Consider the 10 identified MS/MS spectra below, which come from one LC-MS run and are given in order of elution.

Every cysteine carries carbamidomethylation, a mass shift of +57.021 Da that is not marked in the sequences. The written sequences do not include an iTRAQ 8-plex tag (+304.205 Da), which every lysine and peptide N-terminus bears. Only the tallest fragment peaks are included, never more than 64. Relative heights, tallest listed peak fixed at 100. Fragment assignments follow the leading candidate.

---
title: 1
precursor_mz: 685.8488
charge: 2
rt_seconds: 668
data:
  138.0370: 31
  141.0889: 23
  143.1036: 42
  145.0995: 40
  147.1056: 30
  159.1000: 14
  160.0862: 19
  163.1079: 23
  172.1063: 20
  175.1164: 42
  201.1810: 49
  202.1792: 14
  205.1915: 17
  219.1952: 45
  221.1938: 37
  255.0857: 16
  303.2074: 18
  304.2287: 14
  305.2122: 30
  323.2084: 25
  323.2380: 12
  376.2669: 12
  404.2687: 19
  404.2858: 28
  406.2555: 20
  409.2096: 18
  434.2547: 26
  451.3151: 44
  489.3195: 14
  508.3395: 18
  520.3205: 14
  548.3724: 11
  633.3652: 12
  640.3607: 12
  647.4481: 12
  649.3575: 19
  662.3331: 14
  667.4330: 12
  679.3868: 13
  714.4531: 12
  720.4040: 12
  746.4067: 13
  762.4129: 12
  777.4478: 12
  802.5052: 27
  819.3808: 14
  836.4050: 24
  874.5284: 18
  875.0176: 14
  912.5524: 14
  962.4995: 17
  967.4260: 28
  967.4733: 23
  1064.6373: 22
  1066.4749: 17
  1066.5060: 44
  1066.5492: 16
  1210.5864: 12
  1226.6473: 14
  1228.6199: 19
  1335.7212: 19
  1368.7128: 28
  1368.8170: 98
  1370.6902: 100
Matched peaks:
* 1370.69 = prec+
* 175.12 = y1+
* 305.21 = tag ion
* 967.43 = y8+
* 404.29 = b1+
* 836.41 = y7+
* 649.36 = b3+
* 962.50 = b6+
* 746.41 = b4+
Candidates, best first:
1) VMNPTDAYR (90%)
Mods: only the fixed ones | Formula: C52[13C]7H95N16[15N]O18S | Calculated monoisotopic mass: 1369.6967 Da | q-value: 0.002 | Residues whose order the peaks leave open: T5-D6, A7-Y8

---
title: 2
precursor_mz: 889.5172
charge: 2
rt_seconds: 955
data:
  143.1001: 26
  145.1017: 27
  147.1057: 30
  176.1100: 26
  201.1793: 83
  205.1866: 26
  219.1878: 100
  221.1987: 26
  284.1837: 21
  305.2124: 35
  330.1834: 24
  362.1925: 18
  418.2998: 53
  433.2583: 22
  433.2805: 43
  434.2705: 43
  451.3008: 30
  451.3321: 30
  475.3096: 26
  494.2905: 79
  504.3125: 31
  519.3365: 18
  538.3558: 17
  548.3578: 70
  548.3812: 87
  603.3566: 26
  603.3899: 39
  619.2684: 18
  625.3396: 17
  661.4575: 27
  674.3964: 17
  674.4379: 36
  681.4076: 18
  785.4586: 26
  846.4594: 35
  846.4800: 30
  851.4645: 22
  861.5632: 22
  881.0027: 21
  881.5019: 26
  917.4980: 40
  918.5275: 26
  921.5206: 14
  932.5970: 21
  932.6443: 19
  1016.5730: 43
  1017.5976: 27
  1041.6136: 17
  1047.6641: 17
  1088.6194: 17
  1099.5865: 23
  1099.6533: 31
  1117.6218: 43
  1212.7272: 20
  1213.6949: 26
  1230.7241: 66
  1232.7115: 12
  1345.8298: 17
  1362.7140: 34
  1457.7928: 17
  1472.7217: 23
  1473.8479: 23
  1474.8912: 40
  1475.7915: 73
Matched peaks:
* 548.38 = y2+
* 1230.72 = b10+
* 1016.57 = b8+
* 1117.62 = b9+
* 917.50 = b7+
* 305.21 = tag ion
* 846.46 = b6+
* 504.31 = b2+
* 661.46 = y3+
* 1213.69 = b10-NH3+
* 1099.59 = b9-H2O+
* 861.56 = y5+
* 932.60 = y6+
Candidates, best first:
1) QAVAGDAVTLPK (99%)
Mods: only the fixed ones | Formula: C65[13C]14H136N20[15N]2O23 | Calculated monoisotopic mass: 1777.0559 Da | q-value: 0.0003 | Residues whose order the peaks leave open: Q1-A2, V3-D6, P11-K12

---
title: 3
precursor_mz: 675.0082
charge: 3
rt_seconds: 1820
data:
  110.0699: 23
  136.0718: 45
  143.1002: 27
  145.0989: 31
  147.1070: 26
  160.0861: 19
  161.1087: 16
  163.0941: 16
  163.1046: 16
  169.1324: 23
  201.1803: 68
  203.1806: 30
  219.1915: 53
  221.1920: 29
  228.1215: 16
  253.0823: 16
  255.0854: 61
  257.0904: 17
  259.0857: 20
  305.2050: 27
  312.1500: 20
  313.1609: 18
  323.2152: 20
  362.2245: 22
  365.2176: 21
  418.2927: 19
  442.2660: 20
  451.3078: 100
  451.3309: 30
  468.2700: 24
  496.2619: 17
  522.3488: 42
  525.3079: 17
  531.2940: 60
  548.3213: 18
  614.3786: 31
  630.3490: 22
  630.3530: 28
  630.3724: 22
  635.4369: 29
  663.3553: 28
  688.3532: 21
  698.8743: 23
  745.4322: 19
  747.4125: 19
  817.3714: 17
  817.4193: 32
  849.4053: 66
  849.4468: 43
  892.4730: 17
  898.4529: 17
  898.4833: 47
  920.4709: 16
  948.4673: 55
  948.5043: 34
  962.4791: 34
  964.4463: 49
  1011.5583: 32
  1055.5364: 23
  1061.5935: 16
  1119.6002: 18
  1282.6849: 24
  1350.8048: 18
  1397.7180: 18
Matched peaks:
* 849.41 = b5+
* 531.29 = y5+
* 948.47 = b6+
* 898.48 = y9-CH4SO+
* 962.48 = y9+
* 1011.56 = y10-CH4SO+
* 630.35 = y6+
* 548.32 = b2+
Candidates, best first:
1) GWDEGVLGM[Oxidation]QVGEVAR (90%)
Mods: oxidation on M9 | Formula: C80[13C]7H139N24[15N]O28S | Calculated monoisotopic mass: 2022.0147 Da | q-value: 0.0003 | Residues whose order the peaks leave open: G1-W2, D3-G5, G8-Q10, G12-R16

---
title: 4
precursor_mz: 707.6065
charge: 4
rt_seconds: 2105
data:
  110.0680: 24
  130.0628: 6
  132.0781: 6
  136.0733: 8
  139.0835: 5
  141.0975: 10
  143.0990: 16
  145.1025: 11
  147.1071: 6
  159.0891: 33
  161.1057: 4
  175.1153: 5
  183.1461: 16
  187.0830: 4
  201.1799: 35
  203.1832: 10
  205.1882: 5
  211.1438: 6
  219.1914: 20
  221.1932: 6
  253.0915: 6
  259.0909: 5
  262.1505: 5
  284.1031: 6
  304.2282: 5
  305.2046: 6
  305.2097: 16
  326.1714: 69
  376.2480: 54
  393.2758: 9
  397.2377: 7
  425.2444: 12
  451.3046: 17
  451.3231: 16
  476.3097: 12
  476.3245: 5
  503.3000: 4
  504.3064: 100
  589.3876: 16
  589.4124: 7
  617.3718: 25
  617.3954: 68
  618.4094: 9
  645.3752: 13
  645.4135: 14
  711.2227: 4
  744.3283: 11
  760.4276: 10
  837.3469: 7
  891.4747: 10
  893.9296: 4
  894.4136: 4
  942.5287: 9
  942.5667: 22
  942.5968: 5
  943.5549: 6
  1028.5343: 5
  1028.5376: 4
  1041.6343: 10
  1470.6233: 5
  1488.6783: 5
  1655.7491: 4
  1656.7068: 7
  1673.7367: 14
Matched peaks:
* 504.31 = b2+
* 326.17 = int. PLD
* 617.40 = b3+
* 376.25 = b1+
* 159.09 = imm(W)
* 942.57 = b6+
* 589.39 = a3+
* 451.32 = y1+
* 645.41 = y3+
* 1673.74 = y11+
* 425.24 = int. PLDV
* 476.31 = a2+
* 744.33 = y10++
* 1041.63 = b7+
* 760.43 = y4+
* 891.47 = y5+
* 1656.71 = y11-NH3+
* 211.14 = int. IP
* 1028.53 = y6+
* 1470.62 = y10-NH3+
* 893.93 = y12++
* 1655.75 = y11-H2O+
Candidates, best first:
1) AQIPLDVIWNDDDHMDGHK (99%)
Mods: only the fixed ones | Formula: C110[13C]14H191N33[15N]2O38S | Calculated monoisotopic mass: 2826.4220 Da | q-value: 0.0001 | Residues whose order the peaks leave open: P4-D6, N10-D13, G17-H18

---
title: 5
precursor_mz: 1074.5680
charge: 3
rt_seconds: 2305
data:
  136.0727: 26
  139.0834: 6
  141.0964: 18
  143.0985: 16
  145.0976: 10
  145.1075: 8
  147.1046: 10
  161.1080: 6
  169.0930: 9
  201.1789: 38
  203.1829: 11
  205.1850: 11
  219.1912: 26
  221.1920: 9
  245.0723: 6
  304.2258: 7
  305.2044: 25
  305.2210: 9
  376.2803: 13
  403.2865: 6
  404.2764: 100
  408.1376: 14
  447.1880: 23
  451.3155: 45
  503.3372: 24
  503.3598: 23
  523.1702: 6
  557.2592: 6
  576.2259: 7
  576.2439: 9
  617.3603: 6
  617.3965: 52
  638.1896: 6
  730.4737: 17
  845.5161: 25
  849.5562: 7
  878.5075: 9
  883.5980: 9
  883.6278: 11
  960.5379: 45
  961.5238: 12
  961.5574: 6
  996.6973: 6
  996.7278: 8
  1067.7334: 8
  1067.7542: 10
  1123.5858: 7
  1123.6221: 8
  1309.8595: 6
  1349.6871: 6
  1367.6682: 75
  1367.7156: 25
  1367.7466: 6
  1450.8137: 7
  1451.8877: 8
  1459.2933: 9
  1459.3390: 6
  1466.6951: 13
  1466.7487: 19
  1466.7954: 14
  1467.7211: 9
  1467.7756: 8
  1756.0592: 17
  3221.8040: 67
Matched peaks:
* 404.28 = b1+
* 1367.67 = b9+
* 617.40 = b3+
* 451.32 = y1+
* 960.54 = b6+
* 845.52 = b5+
* 447.19 = int. PAYD
* 1466.75 = b10+
* 730.47 = b4+
* 1756.06 = y10+
* 408.14 = int. DYE
* 376.28 = a1+
* 883.63 = y2+
* 1067.73 = y4+
* 576.23 = int. PAYDE
* 1123.59 = b7+
* 523.17 = int. DDYE
* 996.70 = y3+
* 1309.86 = y6+
Candidates, best first:
1) VVNIDDYEDVPAYDELALKK (99%)
Mods: only the fixed ones | Formula: C125[13C]21H233N32[15N]3O45 | Calculated monoisotopic mass: 3220.7635 Da | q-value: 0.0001 | Residues whose order the peaks leave open: V2-N3, E8-D9, P11-D14, E15-L16

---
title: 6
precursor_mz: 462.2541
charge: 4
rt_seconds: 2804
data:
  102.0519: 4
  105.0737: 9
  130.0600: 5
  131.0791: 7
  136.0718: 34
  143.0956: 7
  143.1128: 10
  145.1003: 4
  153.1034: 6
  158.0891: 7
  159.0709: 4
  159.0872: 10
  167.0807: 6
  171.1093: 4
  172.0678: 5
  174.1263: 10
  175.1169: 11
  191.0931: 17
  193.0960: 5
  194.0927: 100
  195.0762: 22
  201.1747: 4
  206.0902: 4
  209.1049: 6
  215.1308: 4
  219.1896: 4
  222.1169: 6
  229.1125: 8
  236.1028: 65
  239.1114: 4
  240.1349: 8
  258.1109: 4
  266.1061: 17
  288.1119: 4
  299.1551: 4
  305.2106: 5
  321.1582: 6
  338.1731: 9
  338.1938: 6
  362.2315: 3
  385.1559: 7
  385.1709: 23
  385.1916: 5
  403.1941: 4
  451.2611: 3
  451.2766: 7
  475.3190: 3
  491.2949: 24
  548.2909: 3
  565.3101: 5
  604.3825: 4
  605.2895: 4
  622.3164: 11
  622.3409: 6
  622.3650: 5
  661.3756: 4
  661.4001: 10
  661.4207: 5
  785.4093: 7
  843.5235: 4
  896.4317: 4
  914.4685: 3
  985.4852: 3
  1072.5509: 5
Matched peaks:
* 491.29 = b1+
* 175.12 = y1+
* 661.40 = b3+
* 785.41 = y6+
* 321.16 = y2-NH3+
* 622.34 = y5+
* 565.31 = y4+
* 604.38 = b2+
* 896.43 = y7-H2O+
* 843.52 = b5-H2O+
* 451.26 = y3+
* 548.29 = y4-NH3+
* 985.49 = y8+
Candidates, best first:
1) WLGLSAEYGNLYR (90%)
Mods: only the fixed ones | Formula: C79[13C]7H128N21[15N]O23 | Calculated monoisotopic mass: 1844.9728 Da | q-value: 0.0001 | Residues whose order the peaks leave open: L4-S5, A6-E7, L11-Y12

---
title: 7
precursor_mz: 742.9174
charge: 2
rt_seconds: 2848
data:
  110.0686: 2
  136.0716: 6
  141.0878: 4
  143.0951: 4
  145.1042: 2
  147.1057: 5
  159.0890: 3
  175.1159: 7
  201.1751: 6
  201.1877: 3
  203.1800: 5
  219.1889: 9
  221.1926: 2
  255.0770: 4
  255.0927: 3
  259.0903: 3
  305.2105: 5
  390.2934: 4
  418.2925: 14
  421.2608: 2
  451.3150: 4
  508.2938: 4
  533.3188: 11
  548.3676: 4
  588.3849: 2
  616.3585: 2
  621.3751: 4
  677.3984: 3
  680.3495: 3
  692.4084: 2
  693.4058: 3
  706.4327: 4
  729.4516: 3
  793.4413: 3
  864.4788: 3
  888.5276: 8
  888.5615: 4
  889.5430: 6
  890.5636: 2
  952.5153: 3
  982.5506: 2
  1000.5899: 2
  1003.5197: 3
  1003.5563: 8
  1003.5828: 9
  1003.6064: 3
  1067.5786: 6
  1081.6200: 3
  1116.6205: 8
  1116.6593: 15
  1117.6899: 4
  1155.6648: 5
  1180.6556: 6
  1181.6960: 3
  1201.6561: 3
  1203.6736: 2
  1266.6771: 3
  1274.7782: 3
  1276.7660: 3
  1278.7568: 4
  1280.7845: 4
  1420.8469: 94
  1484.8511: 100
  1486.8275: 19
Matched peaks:
* 1484.85 = prec+
* 418.29 = b1+
* 533.32 = b2+
* 1003.56 = y9-CH4SO+
* 888.53 = y8-CH4SO+
* 175.12 = y1+
* 305.21 = tag ion
* 621.38 = y5+
* 508.29 = y4+
* 952.52 = y8+
* 680.35 = b3+
* 793.44 = b4+
* 864.48 = b5+
* 692.41 = y6+
* 1000.59 = b7-CH4SO+
* 421.26 = y3+
* 616.36 = b3-CH4SO+
Candidates, best first:
1) IDM[Oxidation]IALSFVR (90%)
Mods: oxidation on M3 | Formula: C60[13C]7H113N16[15N]O18S | Calculated monoisotopic mass: 1483.8375 Da | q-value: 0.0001 | Residues whose order the peaks leave open: F8-V9

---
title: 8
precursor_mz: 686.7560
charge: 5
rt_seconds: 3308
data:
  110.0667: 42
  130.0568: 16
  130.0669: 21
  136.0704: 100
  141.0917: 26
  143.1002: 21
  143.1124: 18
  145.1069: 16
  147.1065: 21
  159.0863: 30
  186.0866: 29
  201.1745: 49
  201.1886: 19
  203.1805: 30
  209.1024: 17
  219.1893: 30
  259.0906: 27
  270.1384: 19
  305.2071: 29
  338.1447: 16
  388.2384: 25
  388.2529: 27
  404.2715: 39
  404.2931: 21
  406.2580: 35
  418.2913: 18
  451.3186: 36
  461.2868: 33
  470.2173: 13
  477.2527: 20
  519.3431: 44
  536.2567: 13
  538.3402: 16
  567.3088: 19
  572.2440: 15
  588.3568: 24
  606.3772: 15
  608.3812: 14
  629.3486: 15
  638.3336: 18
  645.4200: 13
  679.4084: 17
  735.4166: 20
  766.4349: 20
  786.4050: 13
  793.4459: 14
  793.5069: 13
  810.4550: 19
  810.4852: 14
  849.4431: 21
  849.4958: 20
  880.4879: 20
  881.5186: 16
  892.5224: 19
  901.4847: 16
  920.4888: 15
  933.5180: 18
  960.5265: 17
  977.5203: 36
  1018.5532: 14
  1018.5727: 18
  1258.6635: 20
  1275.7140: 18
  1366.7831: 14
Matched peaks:
* 519.34 = b2+
* 451.32 = y1+
* 977.52 = b7+
* 406.26 = b1+
* 588.36 = b3-H2O+
* 735.42 = b4+
* 1258.66 = b10-NH3+
* 810.46 = y5+
* 920.49 = b6+
* 606.38 = b3+
* 1018.55 = y7+
* 793.45 = y5-NH3+
Candidates, best first:
1) TLSENAGLNAMEIISSLYAEHASGNTK (90%)
Mods: only the fixed ones | Formula: C133[13C]14H241N39[15N]2O50S | Calculated monoisotopic mass: 3428.7707 Da | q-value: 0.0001 | Residues whose order the peaks leave open: N5-A6, L8-E20, H21-A22, S23-T26

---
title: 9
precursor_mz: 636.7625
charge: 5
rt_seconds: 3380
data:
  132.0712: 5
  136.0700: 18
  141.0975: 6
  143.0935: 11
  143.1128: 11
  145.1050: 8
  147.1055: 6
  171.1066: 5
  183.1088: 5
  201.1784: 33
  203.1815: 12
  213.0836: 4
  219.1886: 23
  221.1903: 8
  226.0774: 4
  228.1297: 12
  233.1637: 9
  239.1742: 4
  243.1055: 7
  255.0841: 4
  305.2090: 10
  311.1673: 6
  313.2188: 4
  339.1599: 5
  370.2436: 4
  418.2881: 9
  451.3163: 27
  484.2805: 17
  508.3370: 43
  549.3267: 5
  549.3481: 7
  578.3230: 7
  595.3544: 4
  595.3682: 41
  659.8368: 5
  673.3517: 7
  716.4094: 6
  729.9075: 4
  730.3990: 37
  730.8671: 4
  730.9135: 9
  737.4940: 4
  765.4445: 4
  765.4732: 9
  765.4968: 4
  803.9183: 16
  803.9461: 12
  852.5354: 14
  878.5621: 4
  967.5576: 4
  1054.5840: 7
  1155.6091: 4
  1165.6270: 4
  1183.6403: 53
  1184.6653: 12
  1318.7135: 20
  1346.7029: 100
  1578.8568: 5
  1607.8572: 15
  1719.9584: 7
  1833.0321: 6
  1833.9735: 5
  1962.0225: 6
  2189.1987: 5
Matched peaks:
* 1346.70 = b6+
* 1183.64 = b5+
* 508.34 = y2+
* 595.37 = y3+
* 730.40 = b7++
* 451.32 = y1+
* 484.28 = b3++
* 852.54 = b2+
* 803.95 = b8++
* 305.21 = tag ion
* 765.47 = y5+
* 243.11 = int. NQ
* 1719.96 = b9+
* 1054.58 = b4+
* 1962.02 = b11+
* 2189.20 = b14+
* 1833.97 = b10+
* 1155.61 = y19-H2O++
* 967.56 = b3+
* 1165.63 = b5-H2O+
* 878.56 = y6+
Candidates, best first:
1) KDDSEYIFLNQLGGILGLSGK (99%)
Mods: only the fixed ones | Formula: C123[13C]21H235N34[15N]3O42 | Calculated monoisotopic mass: 3178.8006 Da | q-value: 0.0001 | Residues whose order the peaks leave open: K1-D2, L12-G14, G17-L18

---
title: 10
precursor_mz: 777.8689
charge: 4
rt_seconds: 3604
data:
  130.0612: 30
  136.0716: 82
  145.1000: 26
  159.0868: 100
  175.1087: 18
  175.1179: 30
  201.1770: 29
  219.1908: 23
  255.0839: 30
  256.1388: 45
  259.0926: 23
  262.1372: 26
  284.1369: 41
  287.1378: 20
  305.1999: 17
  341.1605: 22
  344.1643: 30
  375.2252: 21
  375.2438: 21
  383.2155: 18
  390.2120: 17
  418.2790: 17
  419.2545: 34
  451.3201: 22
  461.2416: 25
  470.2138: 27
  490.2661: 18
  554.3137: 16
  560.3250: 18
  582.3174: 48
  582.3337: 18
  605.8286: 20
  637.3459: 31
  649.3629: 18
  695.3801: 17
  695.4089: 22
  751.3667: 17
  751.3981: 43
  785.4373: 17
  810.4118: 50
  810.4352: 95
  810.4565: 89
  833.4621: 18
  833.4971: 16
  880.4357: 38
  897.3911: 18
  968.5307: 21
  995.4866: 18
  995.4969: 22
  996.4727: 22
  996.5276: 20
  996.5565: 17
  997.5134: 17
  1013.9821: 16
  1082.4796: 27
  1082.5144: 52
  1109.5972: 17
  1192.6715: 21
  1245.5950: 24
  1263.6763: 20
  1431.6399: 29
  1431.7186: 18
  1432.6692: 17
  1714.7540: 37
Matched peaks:
* 810.44 = b4+
* 582.32 = b2+
* 1714.75 = y14+
* 419.25 = b1+
* 175.12 = y1+
* 1082.48 = y9+
* 341.16 = int. PWG
* 695.41 = b3+
* 1263.68 = b8-H2O+
* 996.53 = b5+
* 490.27 = y4+
* 1109.60 = b6+
* 751.37 = y6+
* 554.31 = a2+
Candidates, best first:
1) NYLDWLTALPWGEYSDENFDVTR (99%)
Mods: only the fixed ones | Formula: C136[13C]7H202N33[15N]O44 | Calculated monoisotopic mass: 3107.4819 Da | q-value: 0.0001 | Residues whose order the peaks leave open: T7-L9, P10-Y14, S15-E17, N18-F19, D20-T22

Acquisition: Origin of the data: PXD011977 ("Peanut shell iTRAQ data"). Sample organism: Arachis hypogaea. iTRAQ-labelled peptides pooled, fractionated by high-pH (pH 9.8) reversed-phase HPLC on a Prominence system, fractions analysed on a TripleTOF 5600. The sample: run type: fraction series; material: shell; extract: high-pH reversed-phase peptide fraction; itraq channels: mixed treatment conditions. The proteins were cleaved with trypsin. Acquired on TripleTOF 5600.